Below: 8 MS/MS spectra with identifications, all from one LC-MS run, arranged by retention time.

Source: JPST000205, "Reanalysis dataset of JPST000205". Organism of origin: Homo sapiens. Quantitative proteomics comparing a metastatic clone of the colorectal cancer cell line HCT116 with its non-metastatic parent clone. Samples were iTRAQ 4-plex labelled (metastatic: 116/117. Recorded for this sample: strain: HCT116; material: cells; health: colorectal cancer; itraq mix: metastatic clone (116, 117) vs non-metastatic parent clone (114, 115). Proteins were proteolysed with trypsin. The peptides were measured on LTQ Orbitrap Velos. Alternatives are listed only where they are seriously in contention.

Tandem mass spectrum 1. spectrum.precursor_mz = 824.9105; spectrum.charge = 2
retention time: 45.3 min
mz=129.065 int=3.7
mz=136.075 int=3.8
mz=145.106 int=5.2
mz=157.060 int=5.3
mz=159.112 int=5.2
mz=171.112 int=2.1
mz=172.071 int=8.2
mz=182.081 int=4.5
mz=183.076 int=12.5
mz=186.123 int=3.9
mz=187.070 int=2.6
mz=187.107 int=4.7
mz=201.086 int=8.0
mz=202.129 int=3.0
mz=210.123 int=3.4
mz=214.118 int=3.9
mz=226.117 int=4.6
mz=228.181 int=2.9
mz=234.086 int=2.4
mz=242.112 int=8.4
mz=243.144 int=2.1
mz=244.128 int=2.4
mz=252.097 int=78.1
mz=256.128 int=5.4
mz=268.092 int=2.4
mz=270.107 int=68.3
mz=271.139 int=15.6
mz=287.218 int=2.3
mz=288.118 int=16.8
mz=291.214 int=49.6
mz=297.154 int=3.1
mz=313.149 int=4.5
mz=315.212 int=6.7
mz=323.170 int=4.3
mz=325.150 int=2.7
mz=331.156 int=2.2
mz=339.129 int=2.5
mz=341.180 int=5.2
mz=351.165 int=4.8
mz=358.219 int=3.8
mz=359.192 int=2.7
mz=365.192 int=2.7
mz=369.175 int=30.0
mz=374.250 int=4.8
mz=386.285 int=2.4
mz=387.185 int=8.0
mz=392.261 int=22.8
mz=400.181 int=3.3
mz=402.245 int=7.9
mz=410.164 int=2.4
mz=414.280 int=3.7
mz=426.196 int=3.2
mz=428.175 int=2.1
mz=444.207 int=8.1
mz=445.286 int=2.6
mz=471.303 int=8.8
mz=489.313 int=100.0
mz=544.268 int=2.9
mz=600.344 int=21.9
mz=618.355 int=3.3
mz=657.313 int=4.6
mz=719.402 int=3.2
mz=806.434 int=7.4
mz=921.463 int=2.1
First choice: (+42.01)-ASSVGNVADSTEPTK(+144.10)
P(correct): 0.99
Error: -0.5 ppm
Cleavages seen: 12 of 14
Protein: UDP-N-acetylglucosamine--peptide N-acetylglucosaminyltransferase 110 kDa subunit (OGT, O15294)
Species: Homo sapiens
Measured neutral mass: 1647.806 Da
Fragment annotation: 291.214 [y1], 392.261 [y2], 489.313 [y3], 618.355 [y4], 719.402 [y5], 806.434 [y6], 921.463 [y7], 201.086 [b2], 288.118 [b3], 387.185 [b4], 444.207 [b5], 657.313 [b7], 374.250 [y2-H2O], 471.303 [y3-H2O], 600.344 [y4-H2O], 183.076 [b2-H2O], 270.107 [b3-H2O], 369.175 [b4-H2O], 426.196 [b5-H2O], 359.192 [a4], 159.112 [internal-SV-CO], 171.112 [internal-VA], 172.071 [internal-GN], 186.123 [internal-NV-CO], 187.070 [internal-AD], 187.107 [internal-SV], 214.118 [internal-NV], 226.117 [internal-SVG-H2O], 244.128 [internal-SVG], 271.139 [internal-VGN], 400.181 [internal-NVAD]

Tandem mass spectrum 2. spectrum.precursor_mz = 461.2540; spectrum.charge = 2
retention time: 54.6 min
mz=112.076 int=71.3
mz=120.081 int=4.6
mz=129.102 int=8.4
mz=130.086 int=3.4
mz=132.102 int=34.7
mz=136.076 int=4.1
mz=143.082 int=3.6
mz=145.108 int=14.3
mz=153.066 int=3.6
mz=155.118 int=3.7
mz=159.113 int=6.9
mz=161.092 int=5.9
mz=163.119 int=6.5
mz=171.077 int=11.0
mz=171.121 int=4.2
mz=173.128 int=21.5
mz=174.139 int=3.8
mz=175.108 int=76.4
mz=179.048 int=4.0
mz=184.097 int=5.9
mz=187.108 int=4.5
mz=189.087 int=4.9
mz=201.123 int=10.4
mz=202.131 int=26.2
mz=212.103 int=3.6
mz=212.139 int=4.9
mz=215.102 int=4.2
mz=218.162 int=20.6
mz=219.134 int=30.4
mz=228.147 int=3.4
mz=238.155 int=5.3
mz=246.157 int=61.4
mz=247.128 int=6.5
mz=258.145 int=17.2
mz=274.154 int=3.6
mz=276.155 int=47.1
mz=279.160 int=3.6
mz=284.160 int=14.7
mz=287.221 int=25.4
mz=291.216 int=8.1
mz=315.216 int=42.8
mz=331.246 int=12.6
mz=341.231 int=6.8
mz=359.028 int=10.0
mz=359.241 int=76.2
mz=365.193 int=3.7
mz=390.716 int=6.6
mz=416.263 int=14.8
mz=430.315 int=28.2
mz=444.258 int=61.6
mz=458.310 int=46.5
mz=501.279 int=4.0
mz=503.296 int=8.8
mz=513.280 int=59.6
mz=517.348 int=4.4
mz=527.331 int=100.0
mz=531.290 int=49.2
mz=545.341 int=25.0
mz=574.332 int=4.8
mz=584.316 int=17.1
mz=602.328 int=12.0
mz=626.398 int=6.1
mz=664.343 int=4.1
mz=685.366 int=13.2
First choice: (+144.10)-GLESATSL
P(correct): 0.99
Error: -0.2 ppm
Cleavages seen: 7 of 7
Protein: Ribonuclease H2 subunit A (RNASEH2A, O75792)
Species: Homo sapiens
Measured neutral mass: 920.493 Da
Fragment annotation: 132.102 [y1], 219.134 [y2], 202.131 [b1], 315.216 [b2], 444.258 [b3], 531.290 [b4], 602.328 [b5], 201.123 [y2-H2O], 513.280 [b4-H2O], 584.316 [b5-H2O], 685.366 [b6-H2O], 174.139 [a1], 287.221 [a2], 416.263 [a3], 503.296 [a4], 574.332 [a5]

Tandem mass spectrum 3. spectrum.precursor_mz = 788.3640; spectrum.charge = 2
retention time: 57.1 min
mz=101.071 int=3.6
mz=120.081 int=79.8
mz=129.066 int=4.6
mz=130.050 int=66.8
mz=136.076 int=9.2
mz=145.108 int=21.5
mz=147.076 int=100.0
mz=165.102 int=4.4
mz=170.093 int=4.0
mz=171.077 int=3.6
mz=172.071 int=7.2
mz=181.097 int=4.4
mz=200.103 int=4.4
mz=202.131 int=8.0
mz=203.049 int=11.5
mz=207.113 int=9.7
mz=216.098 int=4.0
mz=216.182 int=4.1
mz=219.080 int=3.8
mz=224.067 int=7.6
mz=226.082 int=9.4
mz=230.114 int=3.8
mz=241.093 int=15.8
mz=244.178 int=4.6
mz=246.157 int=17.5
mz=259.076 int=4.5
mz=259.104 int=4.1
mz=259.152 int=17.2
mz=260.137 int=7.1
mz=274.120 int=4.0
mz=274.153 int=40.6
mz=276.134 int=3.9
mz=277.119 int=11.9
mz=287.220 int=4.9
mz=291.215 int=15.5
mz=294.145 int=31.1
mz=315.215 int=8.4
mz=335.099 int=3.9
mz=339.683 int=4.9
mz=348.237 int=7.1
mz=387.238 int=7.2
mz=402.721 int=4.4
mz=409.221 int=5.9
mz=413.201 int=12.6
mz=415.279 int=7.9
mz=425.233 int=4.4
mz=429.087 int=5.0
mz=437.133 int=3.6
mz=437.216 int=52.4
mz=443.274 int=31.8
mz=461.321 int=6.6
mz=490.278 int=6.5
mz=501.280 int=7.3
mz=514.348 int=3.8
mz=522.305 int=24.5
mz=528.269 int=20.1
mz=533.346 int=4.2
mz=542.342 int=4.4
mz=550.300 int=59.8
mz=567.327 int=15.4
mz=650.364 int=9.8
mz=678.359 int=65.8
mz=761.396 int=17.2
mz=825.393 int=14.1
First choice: (+144.10)-EYLQM(+15.99)AQNGSFQ
P(correct): 0.99
Error: -1.4 ppm
Cleavages seen: 7 of 11
Protein: Cysteine--tRNA ligase, cytoplasmic (CARS1, P49589)
Species: Homo sapiens
Measured neutral mass: 1574.713 Da
Fragment annotation: 147.076 [y1], 294.145 [y2], 274.153 [b1], 437.216 [b2], 550.300 [b3], 678.359 [b4], 825.393 [b5], 129.066 [y1-H2O], 130.050 [y1-NH3], 276.134 [y2-H2O], 277.119 [y2-NH3], 761.396 [b5-CH4SO], 246.157 [a1], 409.221 [a2], 522.305 [a3], 650.364 [a4], 172.071 [internal-NG], 200.103 [internal-AQ], 219.080 [internal-M(+15.99)A], 241.093 [internal-NGS-H2O], 259.104 [internal-NGS], 101.071 [imm Q], 120.081 [imm F], 136.076 [imm Y], 145.108 [intact tag]

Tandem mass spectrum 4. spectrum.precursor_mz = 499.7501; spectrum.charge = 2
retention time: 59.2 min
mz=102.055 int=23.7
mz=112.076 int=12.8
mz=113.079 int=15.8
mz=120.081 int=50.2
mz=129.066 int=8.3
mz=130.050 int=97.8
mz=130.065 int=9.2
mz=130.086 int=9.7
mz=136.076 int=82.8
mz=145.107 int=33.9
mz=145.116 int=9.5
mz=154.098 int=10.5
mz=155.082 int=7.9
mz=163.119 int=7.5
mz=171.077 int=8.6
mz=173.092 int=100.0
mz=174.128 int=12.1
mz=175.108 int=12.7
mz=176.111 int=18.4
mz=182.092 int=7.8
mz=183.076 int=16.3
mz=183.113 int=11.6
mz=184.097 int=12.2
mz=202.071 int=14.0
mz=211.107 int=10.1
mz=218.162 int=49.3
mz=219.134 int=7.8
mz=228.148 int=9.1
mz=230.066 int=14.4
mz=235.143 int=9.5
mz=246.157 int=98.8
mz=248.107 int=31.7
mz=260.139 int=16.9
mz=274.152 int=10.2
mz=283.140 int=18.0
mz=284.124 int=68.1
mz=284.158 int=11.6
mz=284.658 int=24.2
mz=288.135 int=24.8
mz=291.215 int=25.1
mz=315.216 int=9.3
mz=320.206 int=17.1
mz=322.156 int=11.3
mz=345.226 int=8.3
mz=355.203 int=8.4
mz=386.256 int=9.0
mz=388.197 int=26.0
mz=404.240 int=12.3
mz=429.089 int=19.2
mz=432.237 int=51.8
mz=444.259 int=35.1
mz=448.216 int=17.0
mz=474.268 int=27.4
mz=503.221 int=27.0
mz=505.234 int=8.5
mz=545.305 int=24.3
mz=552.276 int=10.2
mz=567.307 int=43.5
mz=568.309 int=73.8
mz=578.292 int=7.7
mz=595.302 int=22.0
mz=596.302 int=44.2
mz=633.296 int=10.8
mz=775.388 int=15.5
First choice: (+144.10)-TSDGQFSL
P(correct): 0.98
Error: +1.8 ppm
Cleavages seen: 5 of 7
Protein: Zinc finger protein 740 (ZNF740, Q8NDX6)
Species: Homo sapiens
Measured neutral mass: 997.486 Da
Fragment annotation: 219.134 [y2], 246.157 [b1], 448.216 [b3], 505.234 [b4], 633.296 [b5], 218.162 [a1], 120.081 [imm F], 145.107 [intact tag]

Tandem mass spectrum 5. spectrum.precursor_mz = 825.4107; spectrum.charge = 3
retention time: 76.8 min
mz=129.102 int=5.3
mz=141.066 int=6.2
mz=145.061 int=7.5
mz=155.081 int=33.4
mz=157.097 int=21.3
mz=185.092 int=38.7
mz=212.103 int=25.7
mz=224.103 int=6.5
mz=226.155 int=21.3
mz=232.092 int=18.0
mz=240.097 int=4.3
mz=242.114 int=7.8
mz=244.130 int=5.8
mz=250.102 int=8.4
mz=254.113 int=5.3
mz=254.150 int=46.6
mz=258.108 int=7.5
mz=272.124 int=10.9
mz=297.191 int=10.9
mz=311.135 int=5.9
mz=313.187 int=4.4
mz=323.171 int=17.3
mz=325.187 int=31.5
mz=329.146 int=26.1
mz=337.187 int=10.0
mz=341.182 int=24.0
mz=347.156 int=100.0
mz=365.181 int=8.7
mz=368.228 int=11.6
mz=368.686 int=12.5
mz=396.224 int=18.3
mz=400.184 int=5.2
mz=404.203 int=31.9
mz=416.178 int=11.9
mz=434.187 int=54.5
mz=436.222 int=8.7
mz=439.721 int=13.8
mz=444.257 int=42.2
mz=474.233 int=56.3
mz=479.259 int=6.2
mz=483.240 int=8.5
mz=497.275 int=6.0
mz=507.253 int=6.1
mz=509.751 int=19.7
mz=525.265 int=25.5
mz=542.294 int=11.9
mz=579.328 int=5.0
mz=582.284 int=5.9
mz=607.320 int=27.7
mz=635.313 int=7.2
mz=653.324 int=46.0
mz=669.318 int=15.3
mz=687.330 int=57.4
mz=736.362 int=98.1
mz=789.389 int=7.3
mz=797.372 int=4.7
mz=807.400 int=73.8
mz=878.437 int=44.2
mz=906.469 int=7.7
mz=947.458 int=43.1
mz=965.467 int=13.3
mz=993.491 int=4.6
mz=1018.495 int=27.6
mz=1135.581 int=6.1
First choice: (+144.10)-IADYEAASAVPGVAAEQPGVSPSGS
P(correct): 0.90
Error: +0.3 ppm
Cleavages seen: 11 of 24
Protein: Mitochondrial import inner membrane translocase subunit Tim10 B (TIMM10B, Q9Y5J6)
Species: Homo sapiens
Measured neutral mass: 2473.210 Da
Fragment annotation: 250.102 [y3], 347.156 [y4], 434.187 [y5], 687.330 [y8], 444.257 [b3], 607.320 [b4], 736.362 [b5], 807.400 [b6], 878.437 [b7], 965.467 [b8], 1135.581 [b10], 145.061 [y2-H2O], 232.092 [y3-H2O], 329.146 [y4-H2O], 416.178 [y5-H2O], 669.318 [y8-H2O], 797.372 [y9-H2O], 789.389 [b6-H2O], 947.458 [b8-H2O], 1018.495 [b9-H2O], 579.328 [a4], 129.102 [internal-GV-CO], 155.081 [internal-PG], 157.097 [internal-GV], 185.092 [internal-SP], 224.103 [internal-PSG-H2O], 240.097 [internal-EQ-H2O], 242.114 [internal-PSG], 244.130 [internal-GVS], 254.113 [internal-EAA-H2O], 254.150 [internal-VPG], 258.108 [internal-EQ], 272.124 [internal-EAA], 325.187 [internal-AVPG], 341.182 [internal-PGVS], 396.224 [internal-PGVAA], 400.184 [internal-AAEQ], 525.265 [internal-PGVAAE]

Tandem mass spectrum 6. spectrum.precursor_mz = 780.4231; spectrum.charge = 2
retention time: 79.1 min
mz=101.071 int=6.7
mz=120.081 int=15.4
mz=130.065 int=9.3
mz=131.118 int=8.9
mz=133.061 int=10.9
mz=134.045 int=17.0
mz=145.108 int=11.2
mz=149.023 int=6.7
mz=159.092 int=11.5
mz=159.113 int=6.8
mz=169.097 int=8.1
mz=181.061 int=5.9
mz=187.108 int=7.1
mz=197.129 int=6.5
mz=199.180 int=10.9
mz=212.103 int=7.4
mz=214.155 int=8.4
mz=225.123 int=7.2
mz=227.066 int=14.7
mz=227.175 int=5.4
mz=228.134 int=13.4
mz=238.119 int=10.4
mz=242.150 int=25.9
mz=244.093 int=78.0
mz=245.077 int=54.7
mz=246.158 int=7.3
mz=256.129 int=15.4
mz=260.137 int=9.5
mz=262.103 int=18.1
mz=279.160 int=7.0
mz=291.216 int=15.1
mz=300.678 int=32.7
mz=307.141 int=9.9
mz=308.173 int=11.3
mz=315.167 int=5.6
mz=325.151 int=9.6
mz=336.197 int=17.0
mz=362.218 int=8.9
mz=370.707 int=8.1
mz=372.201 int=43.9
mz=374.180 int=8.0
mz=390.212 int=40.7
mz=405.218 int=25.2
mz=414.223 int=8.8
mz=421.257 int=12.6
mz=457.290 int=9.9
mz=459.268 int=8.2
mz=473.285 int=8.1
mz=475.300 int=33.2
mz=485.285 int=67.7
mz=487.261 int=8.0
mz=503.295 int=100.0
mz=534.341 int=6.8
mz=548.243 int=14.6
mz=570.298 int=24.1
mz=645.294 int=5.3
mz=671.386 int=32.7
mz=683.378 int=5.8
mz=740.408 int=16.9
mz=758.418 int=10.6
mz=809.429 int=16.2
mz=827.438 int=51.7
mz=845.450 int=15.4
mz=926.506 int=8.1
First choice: (+144.10)-TGSLPASSVQLLQD
P(correct): 0.99
Error: -0.5 ppm
Cleavages seen: 8 of 13
Protein: Arf-GAP with SH3 domain, ANK repeat and PH domain-containing protein 3 (ASAP3, Q8TDY4)
Species: Homo sapiens
Measured neutral mass: 1558.832 Da
Fragment annotation: 134.045 [y1], 262.103 [y2], 246.158 [b1], 390.212 [b3], 503.295 [b4], 671.386 [b6], 758.418 [b7], 845.450 [b8], 244.093 [y2-H2O], 245.077 [y2-NH3], 372.201 [b3-H2O], 485.285 [b4-H2O], 740.408 [b7-H2O], 827.438 [b8-H2O], 926.506 [b9-H2O], 362.218 [a3], 475.300 [a4], 159.113 [internal-SV-CO], 169.097 [internal-PA], 187.108 [internal-SV], 199.180 [internal-LL-CO], 214.155 [internal-QL-CO], 227.175 [internal-LL], 228.134 [internal-VQ], 238.119 [internal-PAS-H2O], 242.150 [internal-QL], 256.129 [internal-PAS], 315.167 [internal-SVQ], 101.071 [imm Q]

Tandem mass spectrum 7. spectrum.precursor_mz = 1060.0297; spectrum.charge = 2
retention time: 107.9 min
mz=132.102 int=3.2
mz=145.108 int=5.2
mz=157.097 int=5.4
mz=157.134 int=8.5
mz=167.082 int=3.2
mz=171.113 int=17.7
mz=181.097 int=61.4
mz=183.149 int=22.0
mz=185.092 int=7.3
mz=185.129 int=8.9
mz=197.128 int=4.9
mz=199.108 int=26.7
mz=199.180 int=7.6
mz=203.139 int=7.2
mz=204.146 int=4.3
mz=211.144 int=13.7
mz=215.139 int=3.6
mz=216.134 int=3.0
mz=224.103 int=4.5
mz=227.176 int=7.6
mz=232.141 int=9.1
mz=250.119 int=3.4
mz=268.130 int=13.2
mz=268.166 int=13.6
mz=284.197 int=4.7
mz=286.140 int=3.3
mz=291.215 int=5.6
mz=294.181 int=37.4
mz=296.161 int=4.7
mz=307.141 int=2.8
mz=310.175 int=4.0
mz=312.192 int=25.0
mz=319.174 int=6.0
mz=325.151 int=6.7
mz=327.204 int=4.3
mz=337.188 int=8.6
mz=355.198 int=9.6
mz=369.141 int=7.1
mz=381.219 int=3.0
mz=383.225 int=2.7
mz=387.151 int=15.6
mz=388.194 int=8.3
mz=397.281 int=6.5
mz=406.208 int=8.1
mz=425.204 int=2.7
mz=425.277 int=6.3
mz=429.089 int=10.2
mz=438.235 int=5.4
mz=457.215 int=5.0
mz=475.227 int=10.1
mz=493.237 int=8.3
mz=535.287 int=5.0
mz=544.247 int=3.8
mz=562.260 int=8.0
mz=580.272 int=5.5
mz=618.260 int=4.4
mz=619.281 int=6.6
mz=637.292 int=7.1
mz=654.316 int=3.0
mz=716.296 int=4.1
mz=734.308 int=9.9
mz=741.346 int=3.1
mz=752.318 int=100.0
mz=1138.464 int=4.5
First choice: (+144.10)-SSSSSGDPSSDPLGSPTLLAL
P(correct): 0.99
Error: -0.1 ppm
Cleavages seen: 10 of 20
Protein: Fos-related antigen 1 (FOSL1, P15407)
Species: Homo sapiens
Measured neutral mass: 2118.045 Da
Fragment annotation: 132.102 [y1], 203.139 [y2], 232.141 [b1], 319.174 [b2], 406.208 [b3], 493.237 [b4], 580.272 [b5], 637.292 [b6], 752.318 [b7], 1138.464 [b11], 185.129 [y2-H2O], 388.194 [b3-H2O], 475.227 [b4-H2O], 562.260 [b5-H2O], 619.281 [b6-H2O], 734.308 [b7-H2O], 204.146 [a1], 268.130 [internal-SPT-H2O], 268.166 [internal-PLG], 286.140 [internal-SPT], 294.181 [internal-PTL-H2O], 312.192 [internal-PTL], 355.198 [internal-PLGS], 387.151 [internal-DPSS], 425.277 [internal-PTLL], 145.108 [intact tag]

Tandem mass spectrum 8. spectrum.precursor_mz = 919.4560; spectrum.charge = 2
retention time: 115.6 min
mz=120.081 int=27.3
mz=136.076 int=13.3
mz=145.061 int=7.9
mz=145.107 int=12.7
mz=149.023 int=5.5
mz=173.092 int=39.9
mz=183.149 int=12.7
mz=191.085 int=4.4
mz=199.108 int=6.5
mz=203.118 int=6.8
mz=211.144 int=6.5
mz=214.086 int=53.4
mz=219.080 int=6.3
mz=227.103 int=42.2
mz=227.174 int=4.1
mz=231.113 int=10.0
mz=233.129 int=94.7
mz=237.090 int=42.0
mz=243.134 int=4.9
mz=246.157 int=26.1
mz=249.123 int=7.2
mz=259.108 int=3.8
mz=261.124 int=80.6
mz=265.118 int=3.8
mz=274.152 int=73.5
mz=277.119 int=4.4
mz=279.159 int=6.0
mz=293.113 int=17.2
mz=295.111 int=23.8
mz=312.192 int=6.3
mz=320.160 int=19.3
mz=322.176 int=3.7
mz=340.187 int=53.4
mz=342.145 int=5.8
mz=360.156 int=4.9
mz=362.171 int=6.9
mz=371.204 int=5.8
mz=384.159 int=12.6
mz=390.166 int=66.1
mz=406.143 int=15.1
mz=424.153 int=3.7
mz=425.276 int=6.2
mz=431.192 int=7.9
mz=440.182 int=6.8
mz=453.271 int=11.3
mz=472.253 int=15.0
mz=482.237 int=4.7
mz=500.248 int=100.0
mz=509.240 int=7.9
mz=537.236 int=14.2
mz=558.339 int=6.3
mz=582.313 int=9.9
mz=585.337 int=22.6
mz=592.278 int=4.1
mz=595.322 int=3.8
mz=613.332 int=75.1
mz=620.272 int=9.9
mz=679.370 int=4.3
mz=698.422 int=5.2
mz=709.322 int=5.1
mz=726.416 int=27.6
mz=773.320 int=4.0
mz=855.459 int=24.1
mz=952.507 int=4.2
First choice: (+144.10)-EPELLEPIPYEFM(+15.99)A
P(correct): 0.99
Error: -0.2 ppm
Cleavages seen: 10 of 13
Protein: Large ribosomal subunit protein eL21 (RPL21, P46778)
Species: Homo sapiens
Measured neutral mass: 1836.897 Da
Fragment annotation: 237.090 [y2], 384.159 [y3], 773.320 [y6], 274.152 [b1], 371.204 [b2], 500.248 [b3], 613.332 [b4], 726.416 [b5], 855.459 [b6], 952.507 [b7], 173.092 [y2-CH4SO], 219.080 [y2-H2O], 320.160 [y3-CH4SO], 709.322 [y6-CH4SO], 482.237 [b3-H2O], 595.322 [b4-H2O], 246.157 [a1], 472.253 [a3], 585.337 [a4], 698.422 [a5], 322.176 [internal-PEL-H2O], 340.187 [internal-PEL], 390.166 [internal-PYE], 406.143 [internal-EFM(+15.99)-H2O], 424.153 [internal-EFM(+15.99)], 440.182 [internal-YEF], 453.271 [internal-PELL], 537.236 [internal-PYEF], 582.313 [internal-PELLE], 679.370 [internal-PELLEP], 120.081 [imm F], 136.076 [imm Y]